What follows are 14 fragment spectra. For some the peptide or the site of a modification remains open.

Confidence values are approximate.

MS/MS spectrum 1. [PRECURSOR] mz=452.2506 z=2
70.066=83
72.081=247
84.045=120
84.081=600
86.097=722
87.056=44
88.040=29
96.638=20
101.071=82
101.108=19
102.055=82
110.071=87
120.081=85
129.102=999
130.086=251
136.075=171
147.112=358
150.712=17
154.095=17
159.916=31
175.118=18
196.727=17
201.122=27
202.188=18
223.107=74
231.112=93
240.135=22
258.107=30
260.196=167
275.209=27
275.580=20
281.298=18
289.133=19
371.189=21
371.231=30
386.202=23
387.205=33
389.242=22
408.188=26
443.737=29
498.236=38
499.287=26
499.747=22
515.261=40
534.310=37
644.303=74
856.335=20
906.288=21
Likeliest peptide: Q(-17.03)FKQELK (tentative)
What each peak is:
| m/z | ion |
|---|---|
| 84.045 | a1 |
| 84.081 | imm K-NH3 |
| 86.097 | imm L/I |
| 101.071 | imm Q |
| 101.108 | imm K |
| 102.055 | imm E |
| 120.081 | imm F |
| 129.102 | y1-H2O |
| 130.086 | y1-NH3 |
| 147.112 | y1 |
| 231.112 | a2 |
| 258.107 | int QE |
| 260.196 | y2 |
| 371.231 | y3-H2O |
| 386.202 | int KQE |
| 387.205 | b3 |
| 389.242 | y3 |
| 443.737 | precursor-NH3++ |
| 498.236 | b4-NH3 |
| 499.287 | y4-H2O |
| 515.261 | b4 |
| 644.303 | b5 |

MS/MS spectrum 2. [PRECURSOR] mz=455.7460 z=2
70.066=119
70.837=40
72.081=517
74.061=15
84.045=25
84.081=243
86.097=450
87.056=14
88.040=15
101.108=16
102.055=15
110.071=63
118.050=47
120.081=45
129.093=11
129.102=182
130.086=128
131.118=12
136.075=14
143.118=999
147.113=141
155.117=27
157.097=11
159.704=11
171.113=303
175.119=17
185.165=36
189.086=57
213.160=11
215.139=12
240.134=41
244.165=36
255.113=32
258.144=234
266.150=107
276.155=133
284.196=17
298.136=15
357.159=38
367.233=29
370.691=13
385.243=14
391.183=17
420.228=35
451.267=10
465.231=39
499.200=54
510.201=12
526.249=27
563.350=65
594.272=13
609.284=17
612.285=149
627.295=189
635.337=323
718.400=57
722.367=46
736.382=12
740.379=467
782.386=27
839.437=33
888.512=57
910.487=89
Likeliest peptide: AVLTIDEK + a sodium ion in place of a proton (+21.982 Da) (site open) (good)
What each peak is:
| m/z | ion |
|---|---|
| 72.081 | imm V |
| 74.061 | imm T |
| 84.045 | imm E-H2O |
| 84.081 | imm K-NH3 |
| 86.097 | imm L/I |
| 101.108 | imm K |
| 102.055 | imm E |
| 129.102 | y1-H2O |
| 130.086 | y1-NH3 |
| 143.118 | a2 |
| 147.113 | y1 |
| 171.113 | b2 |
| 185.165 | int VL-CO |
| 213.160 | int VL |
| 215.139 | int LT |
| 255.113 | y4-NH3++ |
| 258.144 | y2-H2O |
| 276.155 | y2 |
| 284.196 | b3 |
| 367.233 | b4-H2O |
| 370.691 | y6++ |
| 385.243 | b4 |
| 420.228 | y7++ |
| 465.231 | int LTID(+21.98) |
| 526.249 | y4 |
| 609.284 | y5-H2O |
| 627.295 | y5 |
| 635.337 | b6 |
| 722.367 | y6-H2O |
| 740.379 | y6 |
| 910.487 | precursor |

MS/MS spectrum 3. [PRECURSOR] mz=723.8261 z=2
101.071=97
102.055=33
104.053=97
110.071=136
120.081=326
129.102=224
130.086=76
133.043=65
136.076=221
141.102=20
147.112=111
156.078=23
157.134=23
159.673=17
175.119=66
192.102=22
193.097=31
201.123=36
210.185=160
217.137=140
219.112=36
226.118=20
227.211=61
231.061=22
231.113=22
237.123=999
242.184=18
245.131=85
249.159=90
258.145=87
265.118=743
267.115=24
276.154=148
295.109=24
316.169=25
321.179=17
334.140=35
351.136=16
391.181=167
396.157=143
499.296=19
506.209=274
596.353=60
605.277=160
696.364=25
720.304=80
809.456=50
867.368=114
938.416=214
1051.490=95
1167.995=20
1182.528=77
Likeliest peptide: TYMLAFDVN(+0.98)DEK (firm)
Mass error: -0.6 ppm
Explained intensity: 81%
Order taken from the database: T1-Y2
What each peak is:
| m/z | ion |
|---|---|
| 102.055 | imm E |
| 104.053 | imm M |
| 120.081 | imm F |
| 129.102 | y1-H2O |
| 130.086 | y1-NH3 |
| 136.076 | imm Y |
| 147.112 | y1 |
| 217.137 | int ML-CO |
| 219.112 | int AF |
| 231.061 | int N(+0.98)D |
| 237.123 | a2 |
| 245.131 | int ML |
| 258.145 | y2-H2O |
| 265.118 | b2 |
| 267.115 | int YM-CO |
| 276.154 | y2 |
| 295.109 | int YM |
| 316.169 | int MLA |
| 334.140 | int AFD |
| 391.181 | y3 |
| 396.157 | b3 |
| 506.209 | y4 |
| 605.277 | y5 |
| 720.304 | y6 |
| 867.368 | y7 |
| 938.416 | y8 |
| 1051.490 | y9 |
| 1182.528 | y10 |

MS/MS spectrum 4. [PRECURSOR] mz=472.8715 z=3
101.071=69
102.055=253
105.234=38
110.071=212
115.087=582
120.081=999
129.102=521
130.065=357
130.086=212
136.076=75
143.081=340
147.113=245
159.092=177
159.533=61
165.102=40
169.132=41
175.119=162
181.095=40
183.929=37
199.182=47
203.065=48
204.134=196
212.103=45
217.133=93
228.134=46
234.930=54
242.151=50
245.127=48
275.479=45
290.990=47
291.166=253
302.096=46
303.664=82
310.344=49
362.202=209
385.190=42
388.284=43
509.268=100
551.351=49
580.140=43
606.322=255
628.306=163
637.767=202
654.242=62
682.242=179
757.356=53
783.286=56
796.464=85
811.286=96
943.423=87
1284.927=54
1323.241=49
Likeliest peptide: AADDTWEPFASGK with a sodium ion in place of a proton (+21.982 Da); the site is not settled (good)
What each peak is:
| m/z | ion |
|---|---|
| 115.087 | a2 |
| 120.081 | imm F |
| 129.102 | y1-H2O |
| 130.086 | y1-NH3 |
| 143.081 | b2 |
| 147.113 | y1 |
| 159.092 | imm W |
| 204.134 | y2 |
| 217.133 | int PF-CO |
| 245.127 | int PF |
| 291.166 | y3 |
| 302.096 | int ADD |
| 303.664 | y6++ |
| 362.202 | y4 |
| 509.268 | y5 |
| 606.322 | y6 |
| 637.767 | y11++ |
| 757.356 | y7 |
| 783.286 | a7 |
| 811.286 | b7 |
| 943.423 | y8 |

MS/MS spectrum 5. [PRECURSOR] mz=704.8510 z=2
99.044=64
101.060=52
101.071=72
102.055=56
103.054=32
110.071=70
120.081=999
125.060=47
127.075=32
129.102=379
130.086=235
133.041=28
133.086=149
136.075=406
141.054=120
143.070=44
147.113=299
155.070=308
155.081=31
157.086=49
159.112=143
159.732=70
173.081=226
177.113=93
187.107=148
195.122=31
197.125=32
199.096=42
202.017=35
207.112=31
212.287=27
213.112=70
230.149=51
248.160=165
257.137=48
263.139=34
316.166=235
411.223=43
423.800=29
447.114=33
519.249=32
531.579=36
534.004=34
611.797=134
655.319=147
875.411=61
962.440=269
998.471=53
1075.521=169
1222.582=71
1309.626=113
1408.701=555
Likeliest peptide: VSFLSALEEYTK and a sodium ion in place of a proton (+21.982 Da), position not fixed by the fragments (good)
What each peak is:
| m/z | ion |
|---|---|
| 102.055 | imm E |
| 120.081 | imm F |
| 129.102 | y1-H2O |
| 130.086 | y1-NH3 |
| 136.075 | imm Y |
| 147.113 | y1 |
| 159.112 | a2 |
| 187.107 | b2 |
| 230.149 | y2-H2O |
| 248.160 | y2 |
| 316.166 | b3-H2O |
| 411.223 | y3 |
| 611.797 | y10++ |
| 655.319 | y11++ |
| 875.411 | y7 |
| 962.440 | y8 |
| 998.471 | b9 |
| 1075.521 | y9 |
| 1222.582 | y10 |
| 1309.626 | y11 |
| 1408.701 | precursor |

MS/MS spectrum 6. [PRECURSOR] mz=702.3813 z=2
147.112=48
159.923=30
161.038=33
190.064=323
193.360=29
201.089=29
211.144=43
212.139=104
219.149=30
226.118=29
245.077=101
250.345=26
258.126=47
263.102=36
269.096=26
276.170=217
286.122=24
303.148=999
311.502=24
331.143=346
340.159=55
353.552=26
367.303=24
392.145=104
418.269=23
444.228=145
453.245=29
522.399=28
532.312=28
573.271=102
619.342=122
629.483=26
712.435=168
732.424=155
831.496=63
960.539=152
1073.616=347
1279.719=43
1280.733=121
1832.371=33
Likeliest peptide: (+57.02)-C(+57.02)IIEVLSNALSK (fair)
What each peak is:
| m/z | ion |
|---|---|
| 147.112 | y1 |
| 190.064 | a1 |
| 303.148 | a2 |
| 331.143 | b2 |
| 418.269 | y4 |
| 444.228 | b3 |
| 532.312 | y5 |
| 573.271 | b4 |
| 619.342 | y6 |
| 732.424 | y7 |
| 831.496 | y8 |
| 960.539 | y9 |
| 1073.616 | y10 |

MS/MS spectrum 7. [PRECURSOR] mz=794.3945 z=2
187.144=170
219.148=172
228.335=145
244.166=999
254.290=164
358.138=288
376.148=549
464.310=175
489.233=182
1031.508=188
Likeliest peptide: unidentified

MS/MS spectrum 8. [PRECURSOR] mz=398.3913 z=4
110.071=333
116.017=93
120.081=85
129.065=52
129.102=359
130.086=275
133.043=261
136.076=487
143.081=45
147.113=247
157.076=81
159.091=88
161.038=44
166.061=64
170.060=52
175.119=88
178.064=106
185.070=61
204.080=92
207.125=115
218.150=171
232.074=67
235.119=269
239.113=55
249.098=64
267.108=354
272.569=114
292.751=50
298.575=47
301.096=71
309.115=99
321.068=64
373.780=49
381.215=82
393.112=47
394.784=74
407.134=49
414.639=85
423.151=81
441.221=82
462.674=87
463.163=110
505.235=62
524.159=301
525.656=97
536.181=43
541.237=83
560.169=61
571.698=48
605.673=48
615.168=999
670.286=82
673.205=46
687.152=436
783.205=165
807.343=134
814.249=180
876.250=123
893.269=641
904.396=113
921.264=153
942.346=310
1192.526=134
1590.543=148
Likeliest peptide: C(+57.02)C(+57.02)AAADPHEC(+57.02)YAK + a calcium ion in place of two protons (+37.947 Da) (site open) (good)
What each peak is:
| m/z | ion |
|---|---|
| 110.071 | imm H |
| 129.102 | y1-H2O |
| 130.086 | y1-NH3 |
| 133.043 | a1 |
| 136.076 | imm Y |
| 147.113 | y1 |
| 218.150 | y2 |
| 321.068 | b2 |
| 381.215 | y3 |
| 525.656 | b9++ |
| 605.673 | b10++ |
| 670.286 | y5 |
| 687.152 | b6 |
| 807.343 | y6 |
| 893.269 | a8 |
| 904.396 | y7 |
| 921.264 | b8 |
| 1590.543 | precursor |

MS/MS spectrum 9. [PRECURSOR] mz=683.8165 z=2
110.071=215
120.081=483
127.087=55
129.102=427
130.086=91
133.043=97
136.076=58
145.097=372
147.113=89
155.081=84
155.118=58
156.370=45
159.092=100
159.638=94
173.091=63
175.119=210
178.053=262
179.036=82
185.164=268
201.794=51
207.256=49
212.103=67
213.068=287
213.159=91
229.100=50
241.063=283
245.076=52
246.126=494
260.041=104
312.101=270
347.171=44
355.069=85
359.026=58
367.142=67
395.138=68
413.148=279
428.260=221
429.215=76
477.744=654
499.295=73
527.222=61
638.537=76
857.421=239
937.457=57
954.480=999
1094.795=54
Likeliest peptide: C(+39.99)PATPPTC(+57.02)APGVR (fair)
What each peak is:
| m/z | ion |
|---|---|
| 127.087 | int PG-CO |
| 133.043 | imm C(cam) |
| 145.097 | int AT-CO |
| 155.081 | int PG |
| 173.091 | int AT |
| 175.119 | y1 |
| 213.068 | a2 |
| 241.063 | b2 |
| 312.101 | b3 |
| 395.138 | b4-H2O |
| 413.148 | b4 |
| 428.260 | y4 |
| 429.215 | y8++ |
| 477.744 | y9++ |
| 499.295 | y5 |
| 857.421 | y8 |
| 937.457 | y9-NH3 |
| 954.480 | y9 |

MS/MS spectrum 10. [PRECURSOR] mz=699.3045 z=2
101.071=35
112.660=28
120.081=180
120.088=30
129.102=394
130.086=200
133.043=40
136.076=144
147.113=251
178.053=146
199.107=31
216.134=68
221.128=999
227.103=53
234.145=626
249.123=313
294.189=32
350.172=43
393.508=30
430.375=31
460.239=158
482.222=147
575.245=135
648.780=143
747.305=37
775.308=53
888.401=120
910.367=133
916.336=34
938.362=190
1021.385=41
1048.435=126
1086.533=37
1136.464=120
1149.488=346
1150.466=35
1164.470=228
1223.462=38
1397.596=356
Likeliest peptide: no peptide assigned

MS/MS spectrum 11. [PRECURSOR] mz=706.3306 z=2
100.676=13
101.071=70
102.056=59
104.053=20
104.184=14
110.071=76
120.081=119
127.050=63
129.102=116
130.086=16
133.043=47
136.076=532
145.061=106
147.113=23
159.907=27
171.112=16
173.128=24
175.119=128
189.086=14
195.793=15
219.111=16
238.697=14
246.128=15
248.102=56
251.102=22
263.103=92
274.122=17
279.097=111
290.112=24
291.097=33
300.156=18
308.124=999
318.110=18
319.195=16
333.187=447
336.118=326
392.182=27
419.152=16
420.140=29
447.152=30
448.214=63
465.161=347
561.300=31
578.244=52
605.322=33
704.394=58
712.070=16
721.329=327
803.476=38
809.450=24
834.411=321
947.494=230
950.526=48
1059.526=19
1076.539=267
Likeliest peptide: (+57.02)-DYELLC(+57.02)LDGTR (speculative); else D(+57.02)YELLC(+57.02)LDGTR (speculative)
The peaks do not settle the modification site.
What each peak is, assuming the first:
| m/z | ion |
|---|---|
| 102.056 | imm E |
| 133.043 | imm C(cam) |
| 136.076 | imm Y |
| 145.061 | a1 |
| 175.119 | y1 |
| 246.128 | int LC(+57.02)-CO |
| 274.122 | int LC(+57.02) |
| 308.124 | a2 |
| 318.110 | b2-H2O |
| 333.187 | y3 |
| 336.118 | b2 |
| 447.152 | b3-H2O |
| 448.214 | y4 |
| 465.161 | b3 |
| 561.300 | y5 |
| 578.244 | b4 |
| 721.329 | y6 |
| 834.411 | y7 |
| 947.494 | y8 |
| 1076.539 | y9 |

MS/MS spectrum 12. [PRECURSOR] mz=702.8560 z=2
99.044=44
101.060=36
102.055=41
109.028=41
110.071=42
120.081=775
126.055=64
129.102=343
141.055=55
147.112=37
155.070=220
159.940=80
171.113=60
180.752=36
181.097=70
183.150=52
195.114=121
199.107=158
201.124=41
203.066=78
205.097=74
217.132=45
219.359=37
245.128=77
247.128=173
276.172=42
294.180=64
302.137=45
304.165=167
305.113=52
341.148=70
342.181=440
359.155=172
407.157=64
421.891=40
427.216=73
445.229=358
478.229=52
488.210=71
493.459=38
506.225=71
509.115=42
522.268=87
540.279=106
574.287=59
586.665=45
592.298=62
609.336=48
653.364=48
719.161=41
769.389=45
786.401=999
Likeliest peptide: SDVGFLPPFPTLD (firm)
Mass error: +0.1 ppm
Explained intensity: 71%
Order taken from the database: S1-D2, P10-T11, L12-D13
What each peak is:
| m/z | ion |
|---|---|
| 120.081 | imm F |
| 171.113 | int PT-CO |
| 181.097 | int PT-H2O |
| 195.114 | int PP |
| 199.107 | int PT |
| 203.066 | b2 |
| 205.097 | int GF |
| 217.132 | int PF-CO |
| 245.128 | int PF |
| 247.128 | y2 |
| 302.137 | b3 |
| 304.165 | int VGF |
| 341.148 | b4-H2O |
| 342.181 | int PPF |
| 359.155 | b4 |
| 427.216 | y4-H2O |
| 445.229 | y4 |
| 478.229 | a5 |
| 488.210 | b5-H2O |
| 506.225 | b5 |
| 540.279 | int PPFPT |
| 574.287 | y5-H2O |
| 592.298 | y5 |
| 653.364 | int PPFPTL |
| 786.401 | y7 |

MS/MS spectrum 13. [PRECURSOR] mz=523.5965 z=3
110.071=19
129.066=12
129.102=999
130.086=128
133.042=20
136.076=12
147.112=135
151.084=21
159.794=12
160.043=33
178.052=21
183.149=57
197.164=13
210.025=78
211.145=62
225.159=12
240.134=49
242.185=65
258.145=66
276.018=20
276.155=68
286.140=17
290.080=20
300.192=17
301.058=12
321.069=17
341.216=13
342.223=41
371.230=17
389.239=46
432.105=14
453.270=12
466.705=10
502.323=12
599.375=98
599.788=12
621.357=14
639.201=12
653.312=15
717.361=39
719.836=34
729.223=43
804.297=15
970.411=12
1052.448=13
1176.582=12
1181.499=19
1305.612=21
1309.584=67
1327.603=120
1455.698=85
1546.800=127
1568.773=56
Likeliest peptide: LKEC(+57.02)C(+57.02)EKPLLEK with a sodium ion in place of a proton (+21.982 Da) (unlocalised) (good)
What each peak is:
| m/z | ion |
|---|---|
| 129.102 | y1-H2O |
| 130.086 | y1-NH3 |
| 133.042 | imm C(cam) |
| 147.112 | y1 |
| 225.159 | b2-NH3 |
| 242.185 | b2 |
| 258.145 | y2-H2O |
| 276.155 | y2 |
| 300.192 | y5++ |
| 371.230 | b3 |
| 389.239 | y3 |
| 453.270 | int PLLE |
| 502.323 | y4 |
| 599.375 | y5 |
| 599.788 | y9++ |
| 719.836 | y11-NH3++ |
| 970.411 | b7 |
| 1309.584 | y10-H2O |
| 1327.603 | y10 |
| 1455.698 | y11 |
| 1568.773 | precursor |

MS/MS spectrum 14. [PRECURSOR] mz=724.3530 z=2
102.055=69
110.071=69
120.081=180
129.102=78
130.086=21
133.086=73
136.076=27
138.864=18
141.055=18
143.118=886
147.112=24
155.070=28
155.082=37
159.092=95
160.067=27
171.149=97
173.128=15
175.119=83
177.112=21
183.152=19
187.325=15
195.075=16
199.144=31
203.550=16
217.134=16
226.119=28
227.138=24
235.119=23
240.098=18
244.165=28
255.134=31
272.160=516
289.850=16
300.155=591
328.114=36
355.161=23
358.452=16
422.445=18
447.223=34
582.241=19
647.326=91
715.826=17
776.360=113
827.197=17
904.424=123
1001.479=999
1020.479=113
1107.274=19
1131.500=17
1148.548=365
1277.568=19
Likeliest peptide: GLEFPGAEGQWTR (firm)
Mass error: +1.6 ppm
Explained intensity: 80%
Order taken from the database: G1-E3, G6-A7, G9-T12
What each peak is:
| m/z | ion |
|---|---|
| 102.055 | imm E |
| 120.081 | imm F |
| 143.118 | a2 |
| 155.082 | int PG |
| 159.092 | imm W |
| 175.119 | y1 |
| 226.119 | int PGA |
| 272.160 | a3 |
| 300.155 | b3 |
| 355.161 | int PGAE |
| 447.223 | b4 |
| 647.326 | y5 |
| 776.360 | y6 |
| 904.424 | y8 |
| 1001.479 | y9 |
| 1148.548 | y10 |

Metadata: Sample species: Homo sapiens. Enzyme used for proteolysis: trypsin. The data come from Q Exactive. The software merged each recognised isotope cluster into one peak at charge 1.